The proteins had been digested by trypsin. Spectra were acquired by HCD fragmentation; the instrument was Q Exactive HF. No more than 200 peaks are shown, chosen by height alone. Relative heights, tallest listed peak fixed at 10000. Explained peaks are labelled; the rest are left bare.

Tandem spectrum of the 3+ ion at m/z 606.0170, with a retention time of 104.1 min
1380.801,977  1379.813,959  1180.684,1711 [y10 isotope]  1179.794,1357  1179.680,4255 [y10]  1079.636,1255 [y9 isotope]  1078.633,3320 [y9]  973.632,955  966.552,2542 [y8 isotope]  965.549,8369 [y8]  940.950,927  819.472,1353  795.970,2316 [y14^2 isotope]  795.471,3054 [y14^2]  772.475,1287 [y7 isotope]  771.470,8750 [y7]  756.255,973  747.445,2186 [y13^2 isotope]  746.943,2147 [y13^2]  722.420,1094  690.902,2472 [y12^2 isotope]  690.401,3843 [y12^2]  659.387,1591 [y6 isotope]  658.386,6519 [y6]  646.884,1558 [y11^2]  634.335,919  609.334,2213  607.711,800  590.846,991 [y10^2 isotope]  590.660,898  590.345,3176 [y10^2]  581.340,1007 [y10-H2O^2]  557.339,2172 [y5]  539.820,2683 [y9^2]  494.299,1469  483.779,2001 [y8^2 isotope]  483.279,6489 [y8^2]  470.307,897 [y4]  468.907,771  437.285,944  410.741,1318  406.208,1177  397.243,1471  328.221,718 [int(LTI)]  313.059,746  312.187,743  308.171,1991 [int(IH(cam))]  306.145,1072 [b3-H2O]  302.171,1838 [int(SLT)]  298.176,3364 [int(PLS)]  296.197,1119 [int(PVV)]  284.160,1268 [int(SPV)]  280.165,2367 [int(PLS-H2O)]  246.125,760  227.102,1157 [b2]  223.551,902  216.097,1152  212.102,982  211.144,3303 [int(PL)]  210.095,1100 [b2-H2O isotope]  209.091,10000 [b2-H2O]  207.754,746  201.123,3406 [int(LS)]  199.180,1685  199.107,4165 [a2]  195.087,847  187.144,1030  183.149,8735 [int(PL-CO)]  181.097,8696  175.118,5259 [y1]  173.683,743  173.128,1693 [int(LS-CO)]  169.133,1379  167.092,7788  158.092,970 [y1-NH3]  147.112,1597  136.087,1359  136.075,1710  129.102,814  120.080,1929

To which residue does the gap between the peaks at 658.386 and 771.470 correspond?
A difference of 113.084 is observed; it matches leucine or isoleucine (L/I), residue mass 113.084.

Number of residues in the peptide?
Its length is 16 residues.

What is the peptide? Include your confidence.
EPPLSLTIH(cam)LTSPVVR (highly likely)